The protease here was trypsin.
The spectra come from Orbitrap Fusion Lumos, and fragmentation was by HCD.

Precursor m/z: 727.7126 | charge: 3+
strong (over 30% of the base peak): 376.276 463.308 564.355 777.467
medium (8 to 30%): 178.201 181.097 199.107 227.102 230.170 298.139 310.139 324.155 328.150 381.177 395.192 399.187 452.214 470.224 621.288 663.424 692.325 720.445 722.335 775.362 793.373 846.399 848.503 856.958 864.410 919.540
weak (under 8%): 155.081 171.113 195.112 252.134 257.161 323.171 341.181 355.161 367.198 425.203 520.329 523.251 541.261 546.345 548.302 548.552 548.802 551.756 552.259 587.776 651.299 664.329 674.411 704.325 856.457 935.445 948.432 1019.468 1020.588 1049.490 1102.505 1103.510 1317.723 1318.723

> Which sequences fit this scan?
AAPTEPPEAPEATAAGGVTSK[TMT6plex], 0.99

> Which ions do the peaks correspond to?
y3 = 564.355, y6 = 777.467, y2 = 463.308, y1 = 376.276, int(PTE-H2O) = 310.139, y5 = 720.445, y7 = 848.503, int(PEA) = 298.139, int(PPEA) = 395.192, int(EP) = 227.102, int(PTE) = 328.150, b5-H2O = 452.214, b8-H2O = 775.362, tag ion = 230.170, int(PT-H2O) = 181.097, int(PT) = 199.107, y4 = 663.424, b5 = 470.224, int(EPP) = 324.155, b9 = 864.410, int(PPEAPE) = 621.288, b9-H2O = 846.399, int(APTE) = 399.187, b8 = 793.373, y8 = 919.540, int(PTEPPE) = 651.299, int(PT-CO) = 171.113, int(PP) = 195.112, y9 = 1020.588, b7 = 664.329, int(PTEP) = 425.203, b4 = 341.181, b4-H2O = 323.171, y3-H2O = 546.345, y16++ = 856.457, y12 = 1317.723, int(PEATAA) = 541.261

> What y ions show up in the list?
y1, y2, y3, y4, y5, y6, y7, y8, y9, y12 and y16.

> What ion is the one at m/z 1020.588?
The peak at m/z 1020.588 is the ion y9, which here means the last 9 residues (TAAGGVTSK), charge 1+.

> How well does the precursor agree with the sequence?
Expected m/z 727.7127; deviation -0.2 ppm.